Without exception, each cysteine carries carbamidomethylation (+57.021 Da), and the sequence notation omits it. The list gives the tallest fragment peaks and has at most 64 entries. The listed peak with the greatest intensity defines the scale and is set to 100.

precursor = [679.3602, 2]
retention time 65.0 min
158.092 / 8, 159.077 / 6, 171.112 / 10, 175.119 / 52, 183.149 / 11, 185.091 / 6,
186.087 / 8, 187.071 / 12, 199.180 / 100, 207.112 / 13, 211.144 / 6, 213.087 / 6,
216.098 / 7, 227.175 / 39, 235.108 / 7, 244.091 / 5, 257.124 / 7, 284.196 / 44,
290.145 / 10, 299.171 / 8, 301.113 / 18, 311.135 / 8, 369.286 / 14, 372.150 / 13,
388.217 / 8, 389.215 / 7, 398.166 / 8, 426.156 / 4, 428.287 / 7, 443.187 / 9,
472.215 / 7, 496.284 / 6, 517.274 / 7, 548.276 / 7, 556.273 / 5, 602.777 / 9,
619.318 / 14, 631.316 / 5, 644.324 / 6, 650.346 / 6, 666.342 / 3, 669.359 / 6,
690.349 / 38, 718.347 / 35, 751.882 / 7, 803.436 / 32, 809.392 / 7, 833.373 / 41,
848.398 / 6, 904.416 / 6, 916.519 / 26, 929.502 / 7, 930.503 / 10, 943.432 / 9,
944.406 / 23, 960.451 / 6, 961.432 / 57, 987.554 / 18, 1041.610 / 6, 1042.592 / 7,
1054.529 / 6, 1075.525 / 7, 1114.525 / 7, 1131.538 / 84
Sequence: LIGIQDSNQVDR (fairly confident)
Chemical formula: C56H96N18O21
Mass error: +4.5 ppm
Explained intensity: 56%
Cleavages seen: 10 of 11
From protein: Transcriptional regulator, LysR family (SPOA0387, Q5LKJ4)
Location: 192-203
Protein's organism: Ruegeria pomeroyi
Precursor neutral mass: 1356.706 Da
Stretches of unproven order: none
Annotation:
158.092 / 8 = y1-NH3, 159.077 / 6 = ?, 171.112 / 10 = IG internal, 175.119 / 52 = y1, 183.149 / 11 = ?, 185.091 / 6 = ?,
186.087 / 8 = ?, 187.071 / 12 = ?, 199.180 / 100 = a2, 207.112 / 13 = ?, 211.144 / 6 = ?, 213.087 / 6 = ?,
216.098 / 7 = QD-CO internal, 227.175 / 39 = b2, 235.108 / 7 = ?, 244.091 / 5 = QD internal, 257.124 / 7 = ?, 284.196 / 44 = b3,
290.145 / 10 = y2, 299.171 / 8 = GIQ internal, 301.113 / 18 = ?, 311.135 / 8 = ?, 369.286 / 14 = ?, 372.150 / 13 = ?,
388.217 / 8 = ?, 389.215 / 7 = y3, 398.166 / 8 = ?, 426.156 / 4 = ?, 428.287 / 7 = ?, 443.187 / 9 = ?,
472.215 / 7 = y8-H2O 2+, 496.284 / 6 = ?, 517.274 / 7 = y4, 548.276 / 7 = ?, 556.273 / 5 = ?, 602.777 / 9 = ?,
619.318 / 14 = ?, 631.316 / 5 = y5, 644.324 / 6 = ?, 650.346 / 6 = ?, 666.342 / 3 = ?, 669.359 / 6 = ?,
690.349 / 38 = ?, 718.347 / 35 = y6, 751.882 / 7 = ?, 803.436 / 32 = ?, 809.392 / 7 = ?, 833.373 / 41 = y7,
848.398 / 6 = ?, 904.416 / 6 = ?, 916.519 / 26 = ?, 929.502 / 7 = ?, 930.503 / 10 = ?, 943.432 / 9 = ?,
944.406 / 23 = y8-NH3, 960.451 / 6 = ?, 961.432 / 57 = y8, 987.554 / 18 = ?, 1041.610 / 6 = ?, 1042.592 / 7 = ?,
1054.529 / 6 = ?, 1075.525 / 7 = ?, 1114.525 / 7 = ?, 1131.538 / 84 = y10
Likely interfering peptide: DANAALLAAQSGTR (2+, m/z 679.85): 187.071 is b2 | 301.113 is b3 | 372.150 is b4 | 443.187 is b5 | 548.276 is y5 | 556.273 is b6 | 619.318 is y6 | 669.359 is b7 | 690.349 is y7 | 803.436 is y8 | 916.519 is y9 | 987.554 is y10

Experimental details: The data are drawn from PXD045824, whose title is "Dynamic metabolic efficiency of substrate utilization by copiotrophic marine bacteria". Organisms in this study: Alteromonas macleodii and Ruegeria pomeroyi DSS-3. Protease for the digest: trypsin. Note that the instrument was Orbitrap Fusion.